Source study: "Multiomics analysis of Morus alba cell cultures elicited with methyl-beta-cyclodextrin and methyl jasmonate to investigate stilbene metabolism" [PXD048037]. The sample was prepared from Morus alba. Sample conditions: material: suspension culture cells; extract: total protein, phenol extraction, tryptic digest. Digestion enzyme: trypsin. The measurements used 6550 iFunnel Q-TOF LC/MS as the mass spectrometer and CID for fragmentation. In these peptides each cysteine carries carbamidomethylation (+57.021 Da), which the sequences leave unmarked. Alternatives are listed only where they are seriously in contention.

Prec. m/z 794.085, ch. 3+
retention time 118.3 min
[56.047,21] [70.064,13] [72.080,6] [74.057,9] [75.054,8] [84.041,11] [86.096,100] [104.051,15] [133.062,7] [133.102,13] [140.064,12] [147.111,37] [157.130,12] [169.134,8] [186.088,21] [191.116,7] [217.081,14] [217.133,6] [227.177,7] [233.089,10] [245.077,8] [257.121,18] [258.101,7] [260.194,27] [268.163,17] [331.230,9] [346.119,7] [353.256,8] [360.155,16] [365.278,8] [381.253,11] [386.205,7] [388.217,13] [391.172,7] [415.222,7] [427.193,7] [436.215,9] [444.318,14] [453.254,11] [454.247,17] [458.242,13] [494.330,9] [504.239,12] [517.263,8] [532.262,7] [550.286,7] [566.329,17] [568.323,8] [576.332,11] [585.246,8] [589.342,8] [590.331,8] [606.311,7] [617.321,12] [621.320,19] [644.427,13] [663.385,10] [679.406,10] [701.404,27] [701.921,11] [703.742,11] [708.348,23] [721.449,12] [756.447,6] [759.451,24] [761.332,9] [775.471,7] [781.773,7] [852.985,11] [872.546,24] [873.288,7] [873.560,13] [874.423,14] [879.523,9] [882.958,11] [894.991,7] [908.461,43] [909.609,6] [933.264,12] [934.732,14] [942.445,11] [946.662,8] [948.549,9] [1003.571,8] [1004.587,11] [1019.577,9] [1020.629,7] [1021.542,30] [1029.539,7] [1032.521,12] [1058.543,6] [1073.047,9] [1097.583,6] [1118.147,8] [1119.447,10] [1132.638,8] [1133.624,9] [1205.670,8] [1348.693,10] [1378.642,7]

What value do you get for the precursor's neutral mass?
The expression (m/z − 1.00728) × 3 evaluates to 2379.233 Da.

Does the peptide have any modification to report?
No reportable modification.

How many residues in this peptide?
It has 23 residues.

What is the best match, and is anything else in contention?
- AFGDLIASSGITDEMIDSLIALK (very high, 99%)

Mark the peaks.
[(86.096, "L/I immonium"), (104.051, "M immonium"), (147.111, "y1"), (191.116, "a2"), (260.194, "y2"), (331.230, "y3"), (346.119, "int(TDE)"), (360.155, "int(MID)"), (444.318, "y4"), (504.239, "b5"), (617.321, "b6"), (644.427, "y6"), (759.451, "y7"), (872.546, "y8"), (1003.571, "y9"), (1032.521, "b11"), (1073.047, "y21-NH3²⁺"), (1348.693, "y12")]
Apparently also in the isolation window: ANPVALLLSSAMMLR, 2+, precursor 793.94. Ions: b7 679.406, y6 708.348, b9 879.523, y8 908.461, y9 1021.542